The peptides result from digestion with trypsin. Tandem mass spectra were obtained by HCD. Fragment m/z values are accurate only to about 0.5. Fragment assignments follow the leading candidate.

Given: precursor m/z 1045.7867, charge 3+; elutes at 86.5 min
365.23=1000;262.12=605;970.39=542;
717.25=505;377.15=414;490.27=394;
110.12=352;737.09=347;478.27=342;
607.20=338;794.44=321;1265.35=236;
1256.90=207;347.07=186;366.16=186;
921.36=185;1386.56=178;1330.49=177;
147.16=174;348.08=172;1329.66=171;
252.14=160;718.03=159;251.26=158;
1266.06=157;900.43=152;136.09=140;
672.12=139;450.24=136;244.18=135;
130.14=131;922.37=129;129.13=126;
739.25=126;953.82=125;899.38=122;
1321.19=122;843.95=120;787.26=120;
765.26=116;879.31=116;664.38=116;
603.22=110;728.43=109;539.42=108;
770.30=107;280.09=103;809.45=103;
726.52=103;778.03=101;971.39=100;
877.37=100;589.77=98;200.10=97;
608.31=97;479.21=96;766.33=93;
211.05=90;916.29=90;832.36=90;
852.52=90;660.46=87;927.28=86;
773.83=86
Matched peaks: 147.16 = y1 +K | 262.12 = y2 +D | 377.15 = y3 +D | 490.27 = y4 +L | 603.22 = y5 +I | 660.46 = y6 +G | 832.36 = y8 +DG | 737.09 = y14^2 | 794.44 = y15^2 +D | 916.29 = y17^2 +KD | 1265.35 = y22^2 | 1329.66 = y23^2 +E | 1386.56 = y24^2 +L | 970.39 = y25^3 +H | 365.23 = b3 +INH | 478.27 = b4 +L | 607.20 = b5 +E | 770.30 = b6 +Y | 899.38 = b7 +E | 129.13 = y1-H2O | 244.18 = y2-H2O | 211.05 = b2-NH3 | 347.07 = b3-H2O | 200.10 = a2 | 450.24 = b7^2 or a4 | 717.25 = y7 or b11^2 | 110.12 = imm. H | 136.09 = imm. Y | 366.16 = b3+i | 479.21 = b4+i | 608.31 = b5+i
Likeliest peptide: INHLEYEDQYKDDNFGEGNDGGILDDK, carrying a sodium ion in place of a proton (+21.982 Da) at an undetermined site (confidence 90%)